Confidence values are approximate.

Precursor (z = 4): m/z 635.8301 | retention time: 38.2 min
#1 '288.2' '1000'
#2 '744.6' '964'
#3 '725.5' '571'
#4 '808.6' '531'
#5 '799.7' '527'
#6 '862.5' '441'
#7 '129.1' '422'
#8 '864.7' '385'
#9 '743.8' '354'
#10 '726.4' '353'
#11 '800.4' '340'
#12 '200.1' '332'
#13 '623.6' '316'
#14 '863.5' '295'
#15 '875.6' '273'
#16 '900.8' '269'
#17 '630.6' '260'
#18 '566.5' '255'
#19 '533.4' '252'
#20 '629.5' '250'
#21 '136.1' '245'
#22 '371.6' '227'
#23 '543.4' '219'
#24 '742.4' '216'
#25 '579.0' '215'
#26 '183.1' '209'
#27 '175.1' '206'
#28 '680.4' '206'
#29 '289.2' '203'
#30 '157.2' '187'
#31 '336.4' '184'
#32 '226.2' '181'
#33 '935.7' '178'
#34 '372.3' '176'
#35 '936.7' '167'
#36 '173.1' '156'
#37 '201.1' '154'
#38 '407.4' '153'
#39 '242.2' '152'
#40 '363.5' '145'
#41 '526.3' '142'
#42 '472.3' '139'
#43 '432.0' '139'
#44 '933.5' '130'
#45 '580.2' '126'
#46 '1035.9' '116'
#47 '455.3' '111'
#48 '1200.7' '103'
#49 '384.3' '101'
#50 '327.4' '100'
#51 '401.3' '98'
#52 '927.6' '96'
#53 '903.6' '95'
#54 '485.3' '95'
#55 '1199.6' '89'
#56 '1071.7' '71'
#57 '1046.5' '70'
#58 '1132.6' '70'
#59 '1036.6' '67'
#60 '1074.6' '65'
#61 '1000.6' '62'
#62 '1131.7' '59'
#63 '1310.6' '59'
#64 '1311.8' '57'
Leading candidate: AQNSAAQAAIQGALNGPDHPPKDLR [very high]
Modified residues: none; Elemental formula: C107H174N36O36; Calculated monoisotopic mass: 2539.2891 Da; Error: +0.8 ppm; Cleavages seen: 14 of 24; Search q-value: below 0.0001; Species: Mus musculus
Identified fragments:
y2 288.2
y6 725.5
y7 862.5
y16^2+ 864.7
y6 iso1 726.4
b2 200.1
y11^2+ 623.6
y7 iso1 863.5
y10^2+ 566.5
b6 543.4
b8 742.4
b2-NH3 183.1
y1 175.1
y1-H2O 157.2
b7^2+ 336.4
y18^2+ 935.7
b9^2+ 407.4
y6^2+ 363.5
b6-NH3 526.3
b5 472.3
y7^2+ 432.0
b4 401.3
y9 1074.6
y10 1131.7

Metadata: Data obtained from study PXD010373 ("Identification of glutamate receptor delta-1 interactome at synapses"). The sample was taken from Mus musculus. Recorded for this sample: strain: Swiss; material: brain synaptic membrane fraction; time: postnatal day 15; extract: immunoprecipitation, on-bead tryptic digest. The protease used was trypsin. Instrument and fragmentation method: Orbitrap Fusion Lumos, HCD. Fragment tolerance: 0.5 m/z.